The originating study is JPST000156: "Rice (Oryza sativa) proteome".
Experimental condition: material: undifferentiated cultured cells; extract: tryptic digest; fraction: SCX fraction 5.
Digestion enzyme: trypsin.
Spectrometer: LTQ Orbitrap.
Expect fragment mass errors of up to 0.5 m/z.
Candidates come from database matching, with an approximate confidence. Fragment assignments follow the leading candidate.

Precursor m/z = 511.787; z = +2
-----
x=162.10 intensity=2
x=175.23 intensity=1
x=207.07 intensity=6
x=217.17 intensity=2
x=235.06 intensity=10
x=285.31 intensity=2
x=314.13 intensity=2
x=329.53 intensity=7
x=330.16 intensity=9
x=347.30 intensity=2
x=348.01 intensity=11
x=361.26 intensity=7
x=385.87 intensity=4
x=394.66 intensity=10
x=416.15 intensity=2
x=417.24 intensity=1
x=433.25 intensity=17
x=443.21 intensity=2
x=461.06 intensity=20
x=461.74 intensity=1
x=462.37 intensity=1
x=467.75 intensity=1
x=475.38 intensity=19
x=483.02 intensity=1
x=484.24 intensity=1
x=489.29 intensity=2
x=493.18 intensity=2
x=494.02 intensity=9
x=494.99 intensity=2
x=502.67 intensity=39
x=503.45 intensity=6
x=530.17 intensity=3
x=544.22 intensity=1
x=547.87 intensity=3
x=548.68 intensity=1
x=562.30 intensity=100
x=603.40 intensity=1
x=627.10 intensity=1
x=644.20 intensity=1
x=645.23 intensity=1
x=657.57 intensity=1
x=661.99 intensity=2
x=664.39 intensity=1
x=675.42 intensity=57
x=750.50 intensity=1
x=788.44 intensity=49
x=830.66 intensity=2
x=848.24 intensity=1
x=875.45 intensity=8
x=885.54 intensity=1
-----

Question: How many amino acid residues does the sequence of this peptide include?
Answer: A total of 8 residues.

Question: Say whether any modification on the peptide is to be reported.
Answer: No, none to report.

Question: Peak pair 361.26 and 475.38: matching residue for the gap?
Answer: Difference 114.12, in line with asparagine (N) (residue mass 114.04).

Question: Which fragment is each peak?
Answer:
y(2) +WR: 361.26
y(3) +N: 475.38
y(4) +S: 562.30
y(5) +L: 675.42
y(6) +L: 788.44
y(6)^2: 394.66
y(7) +S: 875.45
b(2) +FS: 235.06
b(3) +L: 348.01
b(4) +L: 461.06
y(6)-18^2: 385.87
b(3)-18: 330.16
b(4)-18: 443.21
b(5)-18: 530.17
a(2): 207.07
a(4): 433.25
prec-18^2: 502.67

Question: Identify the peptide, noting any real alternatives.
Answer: FSLLSNWR (99%)

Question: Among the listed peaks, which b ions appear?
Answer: b2, b3 and b4.

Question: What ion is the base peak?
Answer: The peak at m/z 562.30 is y(4): the last 4 residues (SNWR), charge 1+.